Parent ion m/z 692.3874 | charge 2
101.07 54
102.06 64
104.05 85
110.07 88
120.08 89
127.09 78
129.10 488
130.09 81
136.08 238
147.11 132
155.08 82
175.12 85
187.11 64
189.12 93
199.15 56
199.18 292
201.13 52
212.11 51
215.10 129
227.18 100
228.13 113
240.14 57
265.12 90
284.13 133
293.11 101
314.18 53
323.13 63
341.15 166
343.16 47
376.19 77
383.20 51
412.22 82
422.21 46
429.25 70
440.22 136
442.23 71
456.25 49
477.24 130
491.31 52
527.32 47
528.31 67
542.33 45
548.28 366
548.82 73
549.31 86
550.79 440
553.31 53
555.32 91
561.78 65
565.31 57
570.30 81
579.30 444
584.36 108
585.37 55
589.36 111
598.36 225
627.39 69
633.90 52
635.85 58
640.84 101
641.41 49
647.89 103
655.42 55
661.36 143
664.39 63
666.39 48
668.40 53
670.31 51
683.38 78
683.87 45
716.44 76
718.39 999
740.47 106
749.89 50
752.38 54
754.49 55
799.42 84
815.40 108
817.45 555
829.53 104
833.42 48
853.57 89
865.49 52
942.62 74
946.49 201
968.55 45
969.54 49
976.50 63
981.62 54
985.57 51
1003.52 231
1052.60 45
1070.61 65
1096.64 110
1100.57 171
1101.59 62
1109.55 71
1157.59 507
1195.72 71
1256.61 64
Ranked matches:
1) LLGPGEVGIATSNR 99%
Elemental formula: C59H102N18O20
Error: +6.1 ppm
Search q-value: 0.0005
Protein match: 3-isopropylmalate dehydratase large subunit (leuC, Q6LY44)
Position in protein: 375-388
Taxon: Methanococcus maripaludis
Order not shown by the fragments: G5-E6, S12-N13
Identified fragments: [(175.12, "y1"), (376.19, "y3"), (477.24, "y4"), (548.28, "y5"), (661.36, "y6"), (718.39, "y7"), (817.45, "y8"), (1003.52, "y10"), (1100.57, "y11"), (550.79, "y11++"), (1157.59, "y12"), (579.30, "y12++"), (635.85, "y13++"), (227.18, "b2"), (666.39, "b7"), (570.30, "y12-H2O++"), (549.31, "b6-H2O"), (199.18, "a2"), (683.38, "precursor-H2O++"), (683.87, "precursor-NH3++"), (127.09, "internal-GP-CO"), (155.08, "internal-GP"), (284.13, "internal-PGE"), (341.15, "internal-GPGE"), (343.16, "internal-GEVG"), (440.22, "internal-PGEVG"), (102.06, "immonium E")]

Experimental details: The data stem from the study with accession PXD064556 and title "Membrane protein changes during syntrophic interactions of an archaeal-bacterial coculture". Organisms in this study: Nitratidesulfovibrio vulgaris str. Hildenborough and Methanococcus maripaludis S2. Conditions of this sample: treatment: monoculture; material: whole cells; medium: CCMA medium, anaerobic, 37 °C; time: stationary phase. For digestion, trypsin was used. The mass spectrometer used was Orbitrap Exploris 480, with HCD as the fragmentation method.